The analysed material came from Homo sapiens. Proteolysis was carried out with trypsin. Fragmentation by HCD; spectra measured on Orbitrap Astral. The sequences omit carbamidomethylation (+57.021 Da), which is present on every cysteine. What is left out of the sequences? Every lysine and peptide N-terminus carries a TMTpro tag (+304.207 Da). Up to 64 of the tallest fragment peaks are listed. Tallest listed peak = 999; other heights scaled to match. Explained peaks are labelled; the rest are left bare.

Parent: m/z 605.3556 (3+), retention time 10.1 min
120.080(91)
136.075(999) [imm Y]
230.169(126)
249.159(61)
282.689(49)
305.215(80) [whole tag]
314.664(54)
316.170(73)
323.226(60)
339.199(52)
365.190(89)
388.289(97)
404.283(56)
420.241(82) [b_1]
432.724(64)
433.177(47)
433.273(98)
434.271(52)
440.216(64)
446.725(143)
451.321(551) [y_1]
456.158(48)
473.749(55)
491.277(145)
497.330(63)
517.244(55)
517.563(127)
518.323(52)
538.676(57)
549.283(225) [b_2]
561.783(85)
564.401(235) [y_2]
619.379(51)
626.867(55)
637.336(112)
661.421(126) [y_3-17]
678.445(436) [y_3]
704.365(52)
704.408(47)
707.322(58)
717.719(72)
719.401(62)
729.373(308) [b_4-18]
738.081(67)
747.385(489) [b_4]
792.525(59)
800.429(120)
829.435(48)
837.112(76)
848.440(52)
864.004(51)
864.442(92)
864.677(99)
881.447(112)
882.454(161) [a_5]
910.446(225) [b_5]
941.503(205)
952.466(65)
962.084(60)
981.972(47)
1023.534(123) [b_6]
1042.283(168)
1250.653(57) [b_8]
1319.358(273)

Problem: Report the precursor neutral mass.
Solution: 1813.045 Da, obtained as 3 × (m/z − 1.00728).

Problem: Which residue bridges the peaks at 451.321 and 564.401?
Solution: Gap 113.080: leucine or isoleucine (L/I), residue mass 113.084.

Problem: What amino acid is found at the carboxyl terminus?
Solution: Lysine, i.e. K.

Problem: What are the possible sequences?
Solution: DEPTYILNIK
Reliability: 0.99